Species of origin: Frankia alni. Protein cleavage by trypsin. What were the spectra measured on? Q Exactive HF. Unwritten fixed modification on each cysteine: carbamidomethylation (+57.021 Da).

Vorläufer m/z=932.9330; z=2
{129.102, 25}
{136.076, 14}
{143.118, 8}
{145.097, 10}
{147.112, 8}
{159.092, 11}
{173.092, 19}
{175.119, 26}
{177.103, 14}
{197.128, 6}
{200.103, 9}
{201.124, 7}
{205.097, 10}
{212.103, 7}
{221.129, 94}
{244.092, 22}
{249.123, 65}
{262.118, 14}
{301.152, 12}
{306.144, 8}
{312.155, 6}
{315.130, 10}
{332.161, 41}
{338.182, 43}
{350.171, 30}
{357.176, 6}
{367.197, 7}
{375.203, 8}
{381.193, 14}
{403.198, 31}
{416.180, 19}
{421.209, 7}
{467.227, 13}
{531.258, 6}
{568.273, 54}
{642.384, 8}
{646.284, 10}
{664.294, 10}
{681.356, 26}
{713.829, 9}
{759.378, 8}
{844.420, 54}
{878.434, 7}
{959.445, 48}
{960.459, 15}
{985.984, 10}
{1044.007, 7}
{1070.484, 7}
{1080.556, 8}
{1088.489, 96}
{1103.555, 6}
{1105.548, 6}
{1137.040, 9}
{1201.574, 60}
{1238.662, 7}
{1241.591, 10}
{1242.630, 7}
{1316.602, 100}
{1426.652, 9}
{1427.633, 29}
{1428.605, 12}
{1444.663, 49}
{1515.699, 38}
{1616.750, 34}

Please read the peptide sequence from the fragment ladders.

Precursor neutral mass is 1863.851 Da (m/z 932.9330, charge state 2+).

In the y series, reading runs from the C-terminus and begins at water plus a proton (19.018):
y1 175.119: +156.101 = R
y2 338.182: +163.063 = Y
y3 467.227: +129.045 = E
y4 568.273: +101.046 = T
y5 681.356: +113.083 = L/I
y6 844.420: +163.064 = Y
y7 959.445: +115.025 = D
y8 1088.489: +129.044 = E
y9 1201.574: +113.085 = L/I
y10 1316.602: +115.028 = D
y11 1444.663: +128.061 = Q
y12 1515.699: +71.036 = A
y13 1616.750: +101.051 = T
Last y ion to MH+: 248.11 = maybe F + T; order not shown

b ions in order from the N-terminus, measured from a proton (1.007):
b2 249.123: +248.116 = maybe F + T; order not shown
b3 350.171: +101.048 = T
b4 421.209: +71.038 = A
b6 664.294: +243.085 = maybe D + Q, or E + N, or G + W; order not shown

These singly charged ions give only part of the sequence: [248.116 Da]TAQDLEDYLTEYR. Any L could be I.

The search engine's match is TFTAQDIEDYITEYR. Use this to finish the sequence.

The gap of 248.116 is TF, calculated 248.116.
Peptide mass: 1863.853 Da (calculated).

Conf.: high
Peak annotations: imm. Y 136.076 | internal TA-CO 145.097 | internal TA 173.092 | y1 175.119 | internal AQ 200.103 | a2 221.129 | internal QD 244.092 | b2 249.123 | internal TAQ 301.152 | internal AQD 315.130 | b3-H2O 332.161 | y2 338.182 | b3 350.171 | internal QDI 357.176 | b4-H2O 403.198 | internal TAQD 416.180 | b4 421.209 | y3 467.227 | b5-H2O 531.258 | y4 568.273 | b6-H2O 646.284 | b6 664.294 | y5 681.356 | y11-H2O^2 713.829 | y6 844.420 | y7 959.445 | y8-H2O 1070.484 | y8 1088.489 | y9 1201.574 | y10 1316.602 | y11-H2O 1426.652 | y11-NH3 1427.633 | y11 1444.663 | y12 1515.699 | y13 1616.750